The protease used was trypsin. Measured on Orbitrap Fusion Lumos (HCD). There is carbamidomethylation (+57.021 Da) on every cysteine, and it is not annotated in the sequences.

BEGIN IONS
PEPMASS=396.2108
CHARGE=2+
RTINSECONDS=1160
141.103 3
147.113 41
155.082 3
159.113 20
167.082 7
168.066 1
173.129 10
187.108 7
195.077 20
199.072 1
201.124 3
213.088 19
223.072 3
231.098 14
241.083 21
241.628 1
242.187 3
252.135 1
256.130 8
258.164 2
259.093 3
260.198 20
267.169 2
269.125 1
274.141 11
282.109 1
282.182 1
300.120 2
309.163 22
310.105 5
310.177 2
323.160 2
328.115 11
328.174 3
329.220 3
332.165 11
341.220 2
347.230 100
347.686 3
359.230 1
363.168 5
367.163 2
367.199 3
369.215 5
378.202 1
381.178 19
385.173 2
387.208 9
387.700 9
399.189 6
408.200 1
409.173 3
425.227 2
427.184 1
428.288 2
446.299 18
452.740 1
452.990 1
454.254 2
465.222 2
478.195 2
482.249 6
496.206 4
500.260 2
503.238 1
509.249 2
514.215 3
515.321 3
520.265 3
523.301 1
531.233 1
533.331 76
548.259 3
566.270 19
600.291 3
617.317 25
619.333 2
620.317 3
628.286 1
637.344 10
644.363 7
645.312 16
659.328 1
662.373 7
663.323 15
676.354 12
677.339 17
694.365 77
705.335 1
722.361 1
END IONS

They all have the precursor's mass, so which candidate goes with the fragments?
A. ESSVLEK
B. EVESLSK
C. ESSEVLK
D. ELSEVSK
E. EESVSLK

Best fit: E

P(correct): 0.99
Fragment assignments: 347.230 y3, 533.331 y5, 147.113 y1, 617.317 a6, 241.083 b2-H2O, 159.113 internal-SV-CO, 260.198 y2, 446.299 y4, 645.312 b6, 231.098 a2, 274.141 internal-SVS, 328.115 b3-H2O, 173.129 internal-SL-CO, 387.700 parent-NH3++, 387.208 parent-H2O++, 256.130 internal-SVS-H2O, 187.108 internal-SV, 662.373 y6, 644.363 y6-H2O, 515.321 y5-H2O, 201.124 internal-SL, 329.220 y3-H2O, 514.215 b5-H2O, 242.187 y2-H2O, 259.093 b2, 267.169 y5++, 258.164 y5-H2O++, 428.288 y4-H2O, 427.184 b4-H2O